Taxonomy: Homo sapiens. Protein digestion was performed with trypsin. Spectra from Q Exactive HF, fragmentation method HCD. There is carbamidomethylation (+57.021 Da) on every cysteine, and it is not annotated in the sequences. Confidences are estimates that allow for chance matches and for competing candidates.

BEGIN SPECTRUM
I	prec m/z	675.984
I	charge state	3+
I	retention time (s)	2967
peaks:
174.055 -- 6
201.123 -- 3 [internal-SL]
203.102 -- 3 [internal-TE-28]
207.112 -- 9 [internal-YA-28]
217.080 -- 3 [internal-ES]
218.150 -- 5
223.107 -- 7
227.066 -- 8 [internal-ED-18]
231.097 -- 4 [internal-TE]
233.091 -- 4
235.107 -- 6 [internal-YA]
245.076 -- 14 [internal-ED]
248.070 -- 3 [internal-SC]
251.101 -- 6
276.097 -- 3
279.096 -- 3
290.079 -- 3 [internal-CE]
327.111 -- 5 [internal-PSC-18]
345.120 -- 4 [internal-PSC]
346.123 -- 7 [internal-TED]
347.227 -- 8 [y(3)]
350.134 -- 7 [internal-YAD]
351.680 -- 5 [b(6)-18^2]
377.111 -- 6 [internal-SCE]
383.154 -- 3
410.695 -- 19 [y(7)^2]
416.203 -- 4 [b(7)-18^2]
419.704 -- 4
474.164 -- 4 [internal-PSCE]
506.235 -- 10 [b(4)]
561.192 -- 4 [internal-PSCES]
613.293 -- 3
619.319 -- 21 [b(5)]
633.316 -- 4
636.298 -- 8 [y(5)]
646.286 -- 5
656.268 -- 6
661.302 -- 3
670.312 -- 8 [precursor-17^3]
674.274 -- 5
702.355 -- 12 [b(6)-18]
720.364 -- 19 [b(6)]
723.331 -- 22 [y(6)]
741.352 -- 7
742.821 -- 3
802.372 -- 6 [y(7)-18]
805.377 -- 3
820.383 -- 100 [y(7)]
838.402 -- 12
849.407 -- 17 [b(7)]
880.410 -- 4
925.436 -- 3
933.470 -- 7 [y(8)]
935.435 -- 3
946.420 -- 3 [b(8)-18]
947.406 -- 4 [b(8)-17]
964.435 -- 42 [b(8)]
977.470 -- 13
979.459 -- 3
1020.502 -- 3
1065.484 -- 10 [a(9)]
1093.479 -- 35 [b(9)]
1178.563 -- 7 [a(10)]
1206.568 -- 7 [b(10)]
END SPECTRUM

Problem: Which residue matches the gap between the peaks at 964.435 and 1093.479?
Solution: The spacing of 129.044 matches glutamine (Q) with deamidation, whose residue mass is 129.043.

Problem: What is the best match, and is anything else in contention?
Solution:
- RYADLTEDQ(+0.98)LPSCESLK, almost certain